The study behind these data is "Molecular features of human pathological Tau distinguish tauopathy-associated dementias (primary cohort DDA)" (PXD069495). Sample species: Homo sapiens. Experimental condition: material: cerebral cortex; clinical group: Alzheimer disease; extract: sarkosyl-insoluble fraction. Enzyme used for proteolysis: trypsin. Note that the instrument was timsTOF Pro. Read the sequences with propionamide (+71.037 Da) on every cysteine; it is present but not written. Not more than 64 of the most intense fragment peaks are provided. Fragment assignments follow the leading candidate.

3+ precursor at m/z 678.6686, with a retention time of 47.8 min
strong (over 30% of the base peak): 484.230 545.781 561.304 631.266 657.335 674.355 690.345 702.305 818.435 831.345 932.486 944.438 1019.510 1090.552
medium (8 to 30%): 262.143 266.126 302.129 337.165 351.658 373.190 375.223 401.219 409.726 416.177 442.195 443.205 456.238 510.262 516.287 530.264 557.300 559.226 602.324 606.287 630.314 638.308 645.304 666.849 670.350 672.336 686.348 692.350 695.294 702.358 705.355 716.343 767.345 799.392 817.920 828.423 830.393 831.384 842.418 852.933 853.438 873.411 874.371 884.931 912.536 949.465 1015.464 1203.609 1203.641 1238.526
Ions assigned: 262.143 -> y_2, 266.126 -> b_2, 337.165 -> b_3, 351.658 -> b_6++, 375.223 -> y_3, 409.726 -> y_6++, 416.177 -> b_7++, 456.238 -> a_4, 484.230 -> b_4, 510.262 -> y_8++, 545.781 -> y_9++, 561.304 -> y_4, 602.324 -> y_10++, 631.266 -> b_5, 638.308 -> b_6-CH4SO, 657.335 -> p-CH4SO+++, 666.849 -> y_11++, 672.336 -> y_5-H2O, 690.345 -> y_5, 702.305 -> b_6, 702.358 -> y_12++, 767.345 -> b_7-CH4SO, 818.435 -> y_6, 830.393 -> b_14++, 831.345 -> b_7, 852.933 -> y_15-CH4SO++, 853.438 -> y_15-CH4SO++ iso1, 884.931 -> y_15++, 932.486 -> y_7, 944.438 -> b_8, 1015.464 -> b_9, 1019.510 -> y_8, 1090.552 -> y_9, 1203.641 -> y_10
Putative peptide: HQAFM[Oxidation]AELASNKEWLDK
Posterior probability: 0.99
Theoretical neutral mass: 2032.9677 Da
Intensity explained: 71%
Protein: Spectrin beta chain, non-erythrocytic 1 (SPTBN1, Q01082)
Location: 1316-1332
Observed mass: 2032.984 Da
Order taken from the database: H1-Q2, D16-K17